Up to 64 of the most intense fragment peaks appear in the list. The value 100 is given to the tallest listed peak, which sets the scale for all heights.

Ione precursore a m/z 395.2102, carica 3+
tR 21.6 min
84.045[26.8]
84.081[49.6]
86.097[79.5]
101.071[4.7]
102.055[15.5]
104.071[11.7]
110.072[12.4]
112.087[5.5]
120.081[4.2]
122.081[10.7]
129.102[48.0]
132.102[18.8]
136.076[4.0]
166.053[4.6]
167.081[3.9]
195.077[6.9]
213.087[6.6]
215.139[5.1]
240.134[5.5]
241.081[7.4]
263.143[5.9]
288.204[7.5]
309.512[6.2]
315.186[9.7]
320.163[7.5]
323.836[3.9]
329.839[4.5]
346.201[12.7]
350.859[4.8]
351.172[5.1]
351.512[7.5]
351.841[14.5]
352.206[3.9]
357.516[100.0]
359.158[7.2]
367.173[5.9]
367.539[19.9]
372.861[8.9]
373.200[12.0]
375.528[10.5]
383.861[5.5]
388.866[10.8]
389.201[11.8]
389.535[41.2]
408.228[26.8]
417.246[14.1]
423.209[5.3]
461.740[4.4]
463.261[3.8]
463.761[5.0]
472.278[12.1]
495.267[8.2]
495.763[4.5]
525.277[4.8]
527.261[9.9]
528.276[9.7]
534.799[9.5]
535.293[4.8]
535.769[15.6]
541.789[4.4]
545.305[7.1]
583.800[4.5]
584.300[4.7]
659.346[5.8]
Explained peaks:
132.102 y1 +L
288.204 y2 +R
417.246 y3 +E
545.305 y4 +Q
659.346 y5 +N
408.228 y6^2+ +R
472.278 y7^2+ +K
315.186 y7^3+
241.081 b2 +(pyro)-QE
525.277 b4 +KR
263.143 b4^2+
320.163 b5^2+ +N
528.276 y4-NH3
463.761 y7-NH3^2+
351.172 b3-H2O
84.045 a1
213.087 a2
389.201 precursor-H2O^3+
389.535 precursor-NH3^3+
84.081 imm K-NH3
86.097 imm L/I
101.071 imm Q
102.055 imm E
112.087 imm R-NH3
Assignment: (pyro)-QEKRNQERL
Est. probability: 99%
Also possible: none close
Formula: C48H82N18O17 | Monoisotopic mass: 1182.6105 Da | Cleavages seen: 7 of 8 | Protein's organism: Homo sapiens | Measured neutral mass: 1182.609 Da

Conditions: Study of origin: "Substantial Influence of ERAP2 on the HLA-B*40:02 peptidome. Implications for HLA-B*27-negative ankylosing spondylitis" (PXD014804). The sample was prepared from Homo sapiens. Conditions of this sample: strain: HMy2.C1R transfected with HLA-B*40:02; material: B lymphoblastoid cells; extract: HLA class I-bound peptides (W6/32 immunoaffinity, acid elution). The spectra come from peptides that were not subjected to protease digestion. Spectra from Q Exactive, fragmentation method HCD.